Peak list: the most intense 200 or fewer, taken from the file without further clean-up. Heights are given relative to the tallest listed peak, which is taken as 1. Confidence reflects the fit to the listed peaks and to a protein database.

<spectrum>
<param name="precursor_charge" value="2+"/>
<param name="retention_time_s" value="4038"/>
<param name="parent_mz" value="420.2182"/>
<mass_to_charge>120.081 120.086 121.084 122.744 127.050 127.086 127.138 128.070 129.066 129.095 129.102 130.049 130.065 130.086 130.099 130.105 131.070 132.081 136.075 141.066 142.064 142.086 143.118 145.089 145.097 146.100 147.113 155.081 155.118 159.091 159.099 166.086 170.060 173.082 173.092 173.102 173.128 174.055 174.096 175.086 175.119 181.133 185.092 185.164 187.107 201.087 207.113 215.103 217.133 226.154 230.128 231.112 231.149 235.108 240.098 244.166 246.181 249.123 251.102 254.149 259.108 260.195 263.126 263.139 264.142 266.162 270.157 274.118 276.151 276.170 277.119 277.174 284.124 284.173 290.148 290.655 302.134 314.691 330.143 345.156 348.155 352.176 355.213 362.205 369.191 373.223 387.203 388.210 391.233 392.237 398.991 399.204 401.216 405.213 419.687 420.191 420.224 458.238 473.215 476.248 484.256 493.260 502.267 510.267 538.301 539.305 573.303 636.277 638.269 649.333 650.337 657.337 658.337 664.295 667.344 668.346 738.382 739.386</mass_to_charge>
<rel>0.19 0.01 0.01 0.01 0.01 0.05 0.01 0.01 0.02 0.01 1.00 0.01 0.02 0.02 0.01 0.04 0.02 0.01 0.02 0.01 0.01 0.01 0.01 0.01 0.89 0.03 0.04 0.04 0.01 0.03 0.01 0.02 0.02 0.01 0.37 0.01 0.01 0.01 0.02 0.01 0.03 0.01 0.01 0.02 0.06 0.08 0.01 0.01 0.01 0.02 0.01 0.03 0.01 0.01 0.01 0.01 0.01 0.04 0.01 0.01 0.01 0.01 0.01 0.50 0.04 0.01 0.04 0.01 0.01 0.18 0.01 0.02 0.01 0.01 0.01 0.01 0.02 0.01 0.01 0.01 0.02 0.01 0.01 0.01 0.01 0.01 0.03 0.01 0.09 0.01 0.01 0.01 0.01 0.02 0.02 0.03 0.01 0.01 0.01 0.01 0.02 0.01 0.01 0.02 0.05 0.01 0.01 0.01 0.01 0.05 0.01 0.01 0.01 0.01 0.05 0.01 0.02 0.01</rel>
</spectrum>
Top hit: TAEFKPF - 99%
PTMs: none | Elemental formula: C41H58N8O11 | Theoretical neutral mass: 838.4225 Da | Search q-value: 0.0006 | Termini: one end was not made by the enzyme | Order not shown by the fragments: none
Annotation:
145.097  a2
263.139  y2
173.092  b2
120.081  imm. F
276.170  int(FK)
391.233  y3
201.087  int(AE)
538.301  y4
667.344  y5
649.333  y5-H2O
264.142  y2 13C
249.123  int(EF-CO)
155.081  b2-H2O
387.203  int(EFK-H2O)
146.100  a2 13C
405.213  int(EFK)
226.154  int(KP)
166.086  y1
302.134  b3
738.382  y6
348.155  int(AEF)
277.174  int(FK) 13C
277.119  int(EF)
373.223  y3-H2O
668.346  y5 13C
259.108  int(EF-H2O)
502.267  int(EFKP)
284.124  b3-H2O
392.237  y3 13C
121.084  imm. F 13C
650.337  y5-H2O 13C
739.386  y6 13C
539.305  y4 13C
330.143  int(AEF-H2O)
476.248  int(AEFK)
388.210  int(EFK-H2O) 13C

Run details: The sample analysed here came from Marchantia polymorpha. The digesting enzyme was trypsin. The peptide ions were fragmented by HCD; the mass spectrometer was Orbitrap Exploris 480.